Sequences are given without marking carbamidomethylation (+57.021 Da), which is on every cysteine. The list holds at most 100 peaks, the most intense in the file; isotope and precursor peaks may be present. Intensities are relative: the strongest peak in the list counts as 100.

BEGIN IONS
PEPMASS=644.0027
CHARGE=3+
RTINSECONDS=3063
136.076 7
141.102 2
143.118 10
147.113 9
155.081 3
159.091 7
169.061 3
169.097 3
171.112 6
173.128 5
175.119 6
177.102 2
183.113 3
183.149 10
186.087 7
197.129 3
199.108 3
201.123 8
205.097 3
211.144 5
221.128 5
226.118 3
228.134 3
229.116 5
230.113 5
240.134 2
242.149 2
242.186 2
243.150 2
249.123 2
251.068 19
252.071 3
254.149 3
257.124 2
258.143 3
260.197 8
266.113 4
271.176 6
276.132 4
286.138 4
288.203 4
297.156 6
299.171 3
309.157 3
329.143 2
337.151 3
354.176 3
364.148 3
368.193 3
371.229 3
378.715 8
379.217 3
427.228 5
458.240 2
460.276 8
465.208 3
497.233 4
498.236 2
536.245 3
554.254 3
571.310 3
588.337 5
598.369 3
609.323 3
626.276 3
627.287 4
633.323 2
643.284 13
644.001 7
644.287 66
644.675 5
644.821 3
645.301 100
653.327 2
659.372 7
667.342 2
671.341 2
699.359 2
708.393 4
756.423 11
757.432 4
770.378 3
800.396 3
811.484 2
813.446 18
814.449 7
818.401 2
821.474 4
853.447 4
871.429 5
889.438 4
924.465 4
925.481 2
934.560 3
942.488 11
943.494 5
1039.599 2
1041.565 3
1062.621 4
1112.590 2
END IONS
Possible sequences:
- GAGIDSLGFAVEGPAQAEIK, very strong, 99%
Elemental formula: C85H136N22O29; Intensity explained: 32%; Precursor neutral mass: 1928.986 Da; Residues the ladder does not order: G1-G3, D5-G8, A17-E18
Peak labels: y1 147.113, b3 186.087, internal GPA 226.118, internal SLG-H2O 240.134, internal AGI 242.149, y2-H2O 242.186, internal SLG 258.143, y2 260.197, a4 271.176, internal GFA 276.132, internal GID 286.138, internal PAQ 297.156, b4 299.171, internal QAE 329.143, internal GPAQ 354.176, internal PAQA 368.193, y3-H2O 371.229, y7(2+) 378.715, y7(2+) isotope 379.217, y4 460.276, internal PAQAE 497.233, internal PAQAE isotope 498.236, y5-NH3 571.310, y5 588.337, precursor(3+) 644.001, b8-H2O 653.327, y6 659.372, b8 671.341, y7 756.423, y7 isotope 757.432, b9-H2O 800.396, y8 813.446, y8 isotope 814.449, b9 818.401, b10-H2O 871.429, b10 889.438, y9 942.488, y9 isotope 943.494, y10 1041.565, y11 1112.590

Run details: The sample: organism: Heteractis magnifica; material: tentacle tissue. Protease used: trypsin. Instrument and fragmentation method: Q Exactive, HCD.